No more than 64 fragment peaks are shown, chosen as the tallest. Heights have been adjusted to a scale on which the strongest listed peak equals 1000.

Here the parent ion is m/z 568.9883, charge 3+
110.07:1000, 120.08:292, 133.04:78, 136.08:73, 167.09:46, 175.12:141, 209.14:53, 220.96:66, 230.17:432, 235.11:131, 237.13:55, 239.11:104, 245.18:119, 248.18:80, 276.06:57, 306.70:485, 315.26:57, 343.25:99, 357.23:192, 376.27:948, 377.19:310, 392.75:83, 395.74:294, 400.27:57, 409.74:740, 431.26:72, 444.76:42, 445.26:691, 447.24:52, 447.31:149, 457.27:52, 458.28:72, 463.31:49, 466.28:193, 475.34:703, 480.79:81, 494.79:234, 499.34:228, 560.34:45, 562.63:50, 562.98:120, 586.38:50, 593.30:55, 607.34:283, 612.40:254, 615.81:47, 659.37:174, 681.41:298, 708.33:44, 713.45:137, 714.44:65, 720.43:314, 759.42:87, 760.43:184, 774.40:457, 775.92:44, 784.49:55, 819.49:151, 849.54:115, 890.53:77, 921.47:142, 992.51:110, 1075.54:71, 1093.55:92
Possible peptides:
1. (+229.16)-LGVC(+57.02)N(+0.98)FATHVK(+229.16) (99%)
Mods: a TMT 6/10/11-plex tag on the N-terminus, carbamidomethylation on C4, deamidation on N5 and a TMT 6/10/11-plex tag on K11 | Elemental formula: C71[13C]8H127N17[15N]2O20S | Calculated monoisotopic mass: 1703.9435 Da | Precursor error: -0.2 ppm | Backbone bonds with an ion: 10 of 10 | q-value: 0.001 | Protein: Uncharacterized protein (DQK91_05520, A0A6P1ZLS7) | Residues: 57-67 | Protein's organism: Oceanidesulfovibrio marinus
Fragment annotation: immonium H = 110.07, y1 = 376.27, y2 = 475.34, y3(2+) = 306.70, b5 = 774.40, cleaved tag = 230.17, immonium F = 120.08, y3 = 612.40, b3 = 499.34, y6(2+) = 466.28, y4(2+) = 357.23, b4 = 659.37, b6 = 921.47, y4 = 713.45, prec-H2O(3+) = 562.98, b7 = 992.51, int(TH) = 239.11, b1 = 343.25, b8 = 1093.55, y5(2+) = 392.75, immonium C(cam) = 133.04, b8-H2O = 1075.54, a1 = 315.26, b2 = 400.27, int(C(+57.02)N(+0.98)) = 276.06, y5 = 784.49, int(HV) = 237.13, int(HV-CO) = 209.14, y6-H2O(2+) = 457.27, b9(2+) = 615.81

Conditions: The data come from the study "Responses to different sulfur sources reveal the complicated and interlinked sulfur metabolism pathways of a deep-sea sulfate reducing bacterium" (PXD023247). The sample material stems from Oceanidesulfovibrio marinus. Experimental condition: run type: fraction series; strain: CS1; material: cells. The sample was digested using trypsin. Acquisition: HCD on Q Exactive Plus.